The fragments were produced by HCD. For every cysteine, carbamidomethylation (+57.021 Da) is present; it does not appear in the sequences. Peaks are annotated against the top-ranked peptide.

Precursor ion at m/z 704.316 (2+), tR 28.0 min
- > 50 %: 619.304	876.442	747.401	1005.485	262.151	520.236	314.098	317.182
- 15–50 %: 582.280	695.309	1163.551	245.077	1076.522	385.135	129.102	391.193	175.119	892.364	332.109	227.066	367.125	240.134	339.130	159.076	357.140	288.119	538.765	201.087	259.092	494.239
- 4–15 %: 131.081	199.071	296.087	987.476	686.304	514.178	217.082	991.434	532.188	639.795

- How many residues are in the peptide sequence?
  12 residues.

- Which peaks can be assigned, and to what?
  175.119 [y_1], 262.151 [y_2], 391.193 [y_3], 520.236 [y_4], 619.304 [y_5], 747.401 [y_6], 876.442 [y_7], 1005.485 [y_8], 1076.522 [y_9], 538.765 [y_9^2+], 1163.551 [y_10], 582.280 [y_10^2+], 639.795 [y_11^2+], 245.077 [b_2], 332.109 [b_3], 532.188 [b_5], 987.476 [y_8-H2O], 494.239 [y_8-H2O^2+], 227.066 [b_2-H2O], 314.098 [b_3-H2O], 385.135 [b_4-H2O], 514.178 [b_5-H2O], 217.082 [a_2], 695.309 [precursor-H2O^2+], 131.081 [SA-CO internal], 159.076 [SA internal], 201.087 [AE internal], 259.092 [EE internal], 288.119 [SAE internal]

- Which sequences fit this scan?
  1. EDSAEEKVEESR | 99%

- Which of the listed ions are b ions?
  b2, b3 and b5.